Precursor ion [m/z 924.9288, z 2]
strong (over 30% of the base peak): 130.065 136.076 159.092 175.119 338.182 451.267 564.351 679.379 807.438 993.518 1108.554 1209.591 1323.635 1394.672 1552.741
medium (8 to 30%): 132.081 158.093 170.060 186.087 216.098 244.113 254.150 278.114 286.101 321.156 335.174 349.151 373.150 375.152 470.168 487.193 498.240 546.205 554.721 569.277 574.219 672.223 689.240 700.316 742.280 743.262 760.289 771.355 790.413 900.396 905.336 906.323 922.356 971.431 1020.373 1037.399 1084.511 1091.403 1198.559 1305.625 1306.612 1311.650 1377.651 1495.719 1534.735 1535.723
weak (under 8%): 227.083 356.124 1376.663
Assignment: SSEAYLNLAEAMAYMGK 90%
Molecular formula: C80H125N19O27S2 | Precursor error: -0.2 ppm | Explained intensity: 12% | Bond coverage: 11 of 16 | Protein: RagB/SusD domain protein (PBR_0102, D8E0Q2) | Position in protein: 402-418 | Residues whose order the peaks leave open: S1-A4, M15-K17
Peak assignments: 136.076 Imm-Y, 286.101 b3-H2O, 335.174 y3, 375.152 b4, 498.240 y4, 569.277 y5, 700.316 y6, 771.355 y7, 900.396 y8, 971.431 y9, 1084.511 y10, 1198.559 y11, 1311.650 y12
Likely interfering peptide: WGENSDAYNALGTANTDWQDLIYR [z=3] - 175.119 y1, 338.182 y2, 373.150 b3, 451.267 y3, 487.193 b4, 564.351 y4, 679.379 y5, 760.289 b7, 807.438 y6, 993.518 y7, 1037.399 b9, 1209.591 y9, 1323.635 y10, 1394.672 y11, 1495.719 y12, 1552.741 y13

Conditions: The biological material was derived from Segatella baroniae B14. Proteins were digested with trypsin. Instrument: Q Exactive HF (fragmentation by HCD).